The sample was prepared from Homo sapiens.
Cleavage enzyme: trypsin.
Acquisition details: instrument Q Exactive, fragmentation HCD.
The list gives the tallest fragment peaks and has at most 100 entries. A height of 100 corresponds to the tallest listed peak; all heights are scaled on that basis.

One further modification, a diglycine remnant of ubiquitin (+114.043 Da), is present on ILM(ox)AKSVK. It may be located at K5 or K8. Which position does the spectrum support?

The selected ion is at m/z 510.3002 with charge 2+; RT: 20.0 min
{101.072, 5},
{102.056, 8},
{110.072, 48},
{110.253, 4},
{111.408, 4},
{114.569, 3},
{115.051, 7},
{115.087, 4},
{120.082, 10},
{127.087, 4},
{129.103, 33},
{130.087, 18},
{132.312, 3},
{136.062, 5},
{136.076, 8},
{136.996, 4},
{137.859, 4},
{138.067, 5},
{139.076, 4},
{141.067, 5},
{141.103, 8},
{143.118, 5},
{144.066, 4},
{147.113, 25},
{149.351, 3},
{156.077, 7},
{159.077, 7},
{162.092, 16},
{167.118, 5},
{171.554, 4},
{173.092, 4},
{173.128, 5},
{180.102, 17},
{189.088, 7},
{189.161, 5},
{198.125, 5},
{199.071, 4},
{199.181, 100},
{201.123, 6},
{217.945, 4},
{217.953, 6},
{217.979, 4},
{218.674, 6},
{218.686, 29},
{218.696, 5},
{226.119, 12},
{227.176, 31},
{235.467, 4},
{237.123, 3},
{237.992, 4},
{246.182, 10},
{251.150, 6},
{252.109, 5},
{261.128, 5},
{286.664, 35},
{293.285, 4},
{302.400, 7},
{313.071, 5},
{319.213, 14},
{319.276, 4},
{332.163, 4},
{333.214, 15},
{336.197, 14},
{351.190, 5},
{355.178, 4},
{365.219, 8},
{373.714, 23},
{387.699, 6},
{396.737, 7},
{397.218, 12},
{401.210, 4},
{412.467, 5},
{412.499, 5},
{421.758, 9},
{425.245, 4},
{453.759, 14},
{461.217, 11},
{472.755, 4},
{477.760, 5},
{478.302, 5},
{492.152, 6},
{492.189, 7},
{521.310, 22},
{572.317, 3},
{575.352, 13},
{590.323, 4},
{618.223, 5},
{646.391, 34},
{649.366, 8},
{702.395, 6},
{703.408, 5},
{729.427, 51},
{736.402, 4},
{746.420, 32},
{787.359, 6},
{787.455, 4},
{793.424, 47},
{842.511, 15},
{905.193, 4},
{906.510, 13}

Ion(s) y1 at 147.113, y2 at 246.182 and y3 at 333.214: match for K5, no match for K8. The modification is placed on K5, which gives ILM(ox)AK(gg)SVK.

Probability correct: 99%
Fragment matches: {"y1": 147.11, "y2": 246.18, "y3": 333.21, "y4": 575.35, "y5": 646.39, "y6": 793.42, "y6++": 397.22, "y7": 906.51, "y7++": 453.76, "b2": 227.18, "y1-H2O": 129.10, "y1-NH3": 130.09, "y6-CH4SO": 729.43, "y6-CH4SO++": 365.22, "y7-CH4SO": 842.51, "y7-CH4SO++": 421.76, "a2": 199.18, "precursor-CH4SO++": 478.30, "int(LM(ox)A)": 332.16, "int(M(ox)AK(gg))": 461.22}